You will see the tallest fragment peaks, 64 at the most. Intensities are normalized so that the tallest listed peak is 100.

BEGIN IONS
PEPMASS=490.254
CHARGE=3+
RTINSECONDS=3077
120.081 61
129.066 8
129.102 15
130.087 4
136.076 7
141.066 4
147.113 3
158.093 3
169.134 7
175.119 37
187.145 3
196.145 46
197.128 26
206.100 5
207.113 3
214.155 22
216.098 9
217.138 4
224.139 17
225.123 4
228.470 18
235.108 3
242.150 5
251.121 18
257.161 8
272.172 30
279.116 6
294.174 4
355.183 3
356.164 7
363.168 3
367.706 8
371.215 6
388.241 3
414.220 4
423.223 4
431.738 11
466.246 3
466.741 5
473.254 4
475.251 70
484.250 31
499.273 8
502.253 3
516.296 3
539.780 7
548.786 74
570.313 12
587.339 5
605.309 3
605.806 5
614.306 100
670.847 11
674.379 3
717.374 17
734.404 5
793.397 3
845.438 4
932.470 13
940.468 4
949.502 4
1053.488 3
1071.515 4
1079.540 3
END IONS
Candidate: QLMFSQFAQGRR
Est. probability: 0.99
Modifications: none
Share of listed intensity explained: 74%
Backbone bonds with an ion: 10 of 11
Protein's organism: Homo sapiens
Precursor neutral mass: 1467.740 Da
Order not shown by the fragments: G10-R11
Fragment ions: y1 175.119, y3 388.241, y4 516.296, y5 587.339, y5^2 294.174, y6 734.404, y6^2 367.706, y7^2 431.738, y8 949.502, y8^2 475.251, y9^2 548.786, y10^2 614.306, y11^2 670.847, b2 242.150, y1-NH3 158.093, y3-NH3 371.215, y4-NH3 499.273, y5-NH3 570.313, y6-NH3 717.374, y7-NH3 845.438, y7-NH3^2 423.223, y8-NH3 932.470, y8-H2O^2 466.246, y8-NH3^2 466.741, y9-NH3 1079.540, y9-H2O^2 539.780, b2-H2O 224.139, b2-NH3 225.123, b3-H2O 355.183, b3-NH3 356.164, b4-H2O 502.253, a2 214.155, parent-H2O^3 484.250, int. FS-CO 207.113, int. SQ 216.098, int. FS 235.108, int. MF-CO 251.121, int. MF 279.116, int. FSQ 363.168, imm F 120.081

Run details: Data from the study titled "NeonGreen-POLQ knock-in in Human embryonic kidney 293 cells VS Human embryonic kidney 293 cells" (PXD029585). Biological source: Homo sapiens. Experimental condition: strain: HEK-293T; material: nuclear extract; extract: mNeonGreen-Trap immunoprecipitation. Protein cleavage by trypsin. Recorded with HCD fragmentation (instrument: Orbitrap Exploris 480).